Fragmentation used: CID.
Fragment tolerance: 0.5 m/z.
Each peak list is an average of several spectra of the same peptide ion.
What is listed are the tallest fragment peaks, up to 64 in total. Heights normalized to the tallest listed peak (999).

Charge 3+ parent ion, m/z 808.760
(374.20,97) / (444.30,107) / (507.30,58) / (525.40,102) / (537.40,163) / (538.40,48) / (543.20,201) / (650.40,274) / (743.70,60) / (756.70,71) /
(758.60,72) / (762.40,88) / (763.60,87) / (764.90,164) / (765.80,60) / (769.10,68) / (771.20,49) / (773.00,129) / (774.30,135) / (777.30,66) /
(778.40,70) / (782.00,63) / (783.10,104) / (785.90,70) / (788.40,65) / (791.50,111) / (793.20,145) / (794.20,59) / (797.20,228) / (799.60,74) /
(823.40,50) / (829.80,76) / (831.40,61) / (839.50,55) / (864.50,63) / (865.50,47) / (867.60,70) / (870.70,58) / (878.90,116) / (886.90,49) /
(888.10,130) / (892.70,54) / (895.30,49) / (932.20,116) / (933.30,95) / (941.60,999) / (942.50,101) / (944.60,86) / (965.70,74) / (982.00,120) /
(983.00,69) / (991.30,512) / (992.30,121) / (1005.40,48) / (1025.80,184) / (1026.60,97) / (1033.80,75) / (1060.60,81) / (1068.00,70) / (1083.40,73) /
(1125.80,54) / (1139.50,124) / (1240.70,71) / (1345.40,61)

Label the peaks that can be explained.
374.20 → y3+
537.40 → y4+
650.40 → y5+
864.50 → y7+
1240.70 → y10+
941.60 → y16++
991.30 → y17++
1125.80 → y20++
444.30 → b5+
543.20 → b6+
831.40 → b16++
888.10 → b17++
944.60 → b18++
1139.50 → b21++
762.40 → y13-H2O++
982.00 → y17-H2O++
525.40 → b6-H2O+
878.90 → b17-H2O++
538.40 → y4+ iso1

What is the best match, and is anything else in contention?
SSIGVVPQDSTLFNDTILYNIK
Conf.: high

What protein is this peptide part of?
Heavy metal tolerance protein (hmt1, Q02592), residues 658 to 679.

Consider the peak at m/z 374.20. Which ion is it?
m/z 374.20: y3+, the last 3 residues (NIK), charge 1+.

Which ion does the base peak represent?
m/z 941.60 is due to y16++, that is, the last 16 residues (PQDSTLFNDTILYNIK), charge 2+.